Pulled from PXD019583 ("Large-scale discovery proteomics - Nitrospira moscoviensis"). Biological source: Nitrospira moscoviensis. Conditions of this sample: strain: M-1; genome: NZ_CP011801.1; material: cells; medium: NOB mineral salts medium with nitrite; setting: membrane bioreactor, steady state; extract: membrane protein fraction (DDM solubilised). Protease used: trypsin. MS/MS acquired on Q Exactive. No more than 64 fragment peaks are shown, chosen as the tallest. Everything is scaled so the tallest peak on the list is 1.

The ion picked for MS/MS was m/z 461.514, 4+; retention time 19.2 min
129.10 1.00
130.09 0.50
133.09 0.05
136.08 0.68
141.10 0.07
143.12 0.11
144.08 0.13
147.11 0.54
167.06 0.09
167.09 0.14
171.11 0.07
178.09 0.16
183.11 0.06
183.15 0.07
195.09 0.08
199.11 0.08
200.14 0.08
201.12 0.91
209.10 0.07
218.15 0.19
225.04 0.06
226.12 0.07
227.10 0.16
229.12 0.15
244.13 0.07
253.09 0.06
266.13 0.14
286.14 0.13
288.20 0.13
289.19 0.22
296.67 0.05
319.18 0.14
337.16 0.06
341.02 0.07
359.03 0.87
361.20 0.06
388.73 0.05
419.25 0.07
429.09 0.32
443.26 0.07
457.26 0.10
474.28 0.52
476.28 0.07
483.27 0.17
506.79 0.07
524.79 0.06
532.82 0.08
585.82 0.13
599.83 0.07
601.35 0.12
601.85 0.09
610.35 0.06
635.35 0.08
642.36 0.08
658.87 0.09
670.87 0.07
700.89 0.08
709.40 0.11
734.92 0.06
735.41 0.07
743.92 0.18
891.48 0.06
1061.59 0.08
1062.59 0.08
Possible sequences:
- KDLGLDHIRQALGHAAK | almost certain, 99%
Molecular formula: C80H135N27O23 | Intensity explained: 50% | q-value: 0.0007 | Protein match: Probable cytosol aminopeptidase (pepA, A0A0K2G6Y2) | Protein positions: 86-102 | Precursor neutral mass: 1842.027 Da
What each peak is:
mz,ion
147.11,y1
218.15,y2
289.19,y3
483.27,y5
476.28,y9^2
532.82,y10^2
601.35,y11^2
658.87,y12^2
743.92,y14^2
244.13,b2
709.40,b13^2
129.10,y1-H2O
130.09,y1-NH3
200.14,y2-H2O
201.12,y2-NH3
734.92,y14-H2O^2
735.41,y14-NH3^2
226.12,b2-H2O
227.10,b2-NH3
199.11,b4-NH3^2
700.89,b13-NH3^2
457.26,parent-NH3^4
266.13,internal GHA
286.14,internal DLG
337.16,internal GHAA